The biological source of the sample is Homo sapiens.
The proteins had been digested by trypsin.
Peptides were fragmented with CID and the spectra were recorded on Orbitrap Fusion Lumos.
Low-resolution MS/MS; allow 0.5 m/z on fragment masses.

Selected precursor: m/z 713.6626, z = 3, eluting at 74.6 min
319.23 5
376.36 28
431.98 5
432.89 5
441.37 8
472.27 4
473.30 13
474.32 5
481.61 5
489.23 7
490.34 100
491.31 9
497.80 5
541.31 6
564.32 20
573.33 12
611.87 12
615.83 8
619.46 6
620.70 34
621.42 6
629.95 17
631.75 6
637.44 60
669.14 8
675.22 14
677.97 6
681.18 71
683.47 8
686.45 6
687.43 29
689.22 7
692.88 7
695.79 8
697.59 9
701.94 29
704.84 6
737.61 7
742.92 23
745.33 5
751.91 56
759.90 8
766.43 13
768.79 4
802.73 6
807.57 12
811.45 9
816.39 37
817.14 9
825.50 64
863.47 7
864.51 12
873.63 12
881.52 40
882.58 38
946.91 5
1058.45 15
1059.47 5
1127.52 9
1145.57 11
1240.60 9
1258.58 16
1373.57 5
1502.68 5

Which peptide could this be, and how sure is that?
DTFEHDPSESIDEFNK(tmt)
Confidence: near certain

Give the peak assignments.
319.23 y3++, 376.36 y1, 441.37 y5++, 472.27 y2-H2O, 473.30 y2-NH3, 474.32 y2-NH3 isotope, 490.34 y2, 491.31 y2 isotope, 497.80 y6++, 541.31 y7++, 564.32 b10-H2O++, 573.33 b10++, 619.46 y3-H2O, 620.70 b11-H2O++, 629.95 b11++, 637.44 y3, 687.43 b12++, 742.92 b13-H2O++, 745.33 b6, 751.91 b13++, 766.43 y4, 816.39 b14-H2O++, 825.50 b14++, 863.47 y5-H2O, 864.51 y5-NH3, 873.63 b15-H2O++, 881.52 y5, 1058.45 b9, 1059.47 b9 isotope, 1127.52 b10-H2O, 1145.57 b10, 1240.60 b11-H2O, 1258.58 b11, 1373.57 b12, 1502.68 b13

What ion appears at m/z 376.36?
Identity of m/z 376.36: y1 - the last residue (K), charge 1+.

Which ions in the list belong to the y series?
y1, y2, y3, y4, y5, y6 and y7.

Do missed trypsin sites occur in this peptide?
None present.

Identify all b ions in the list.
b6, b9, b10, b11, b12, b13 and b14.